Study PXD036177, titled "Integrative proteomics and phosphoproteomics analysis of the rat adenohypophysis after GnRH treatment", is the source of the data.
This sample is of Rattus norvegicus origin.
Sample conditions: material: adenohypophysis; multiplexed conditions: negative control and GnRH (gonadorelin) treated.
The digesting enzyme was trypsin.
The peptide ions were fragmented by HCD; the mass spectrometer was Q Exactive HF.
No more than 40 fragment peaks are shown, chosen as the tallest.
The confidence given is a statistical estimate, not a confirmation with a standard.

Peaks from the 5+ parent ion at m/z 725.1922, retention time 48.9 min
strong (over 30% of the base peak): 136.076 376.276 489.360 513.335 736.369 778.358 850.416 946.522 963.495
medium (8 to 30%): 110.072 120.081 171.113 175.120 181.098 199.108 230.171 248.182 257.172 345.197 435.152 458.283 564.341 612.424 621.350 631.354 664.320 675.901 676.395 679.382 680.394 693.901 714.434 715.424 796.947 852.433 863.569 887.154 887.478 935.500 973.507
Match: [+229.1629]-LDYDNIPTVVFSHPPIGTVGLTEDEAVHK[+229.1629], 90%
Modifications: a TMT 6/10/11-plex tag on the N-terminus and a TMT 6/10/11-plex tag on K29
Chemical formula: C159[13C]8H259N37[15N]2O50
Calculated monoisotopic mass: 3620.9132 Da
Mass error: +3.1 ppm
Taxon: Rattus norvegicus
Order not fixed by the main ion series: L1-D2, P7-H13, P14-V27
Fragment matches: 110.072: imm. H, 120.081: imm. F, 136.076: imm. Y, 171.113: int. IG, 181.098: int. PT-H2O, 199.108: int. PT, 230.171: whole tag, 257.172: y2 2+, 376.276: y1, 458.283: b2, 513.335: y2, 621.350: b3, 631.354: y16 3+, 736.369: b4, 850.416: b5, 887.154: y23 3+, 935.500: a6, 946.522: y16 2+, 963.495: b6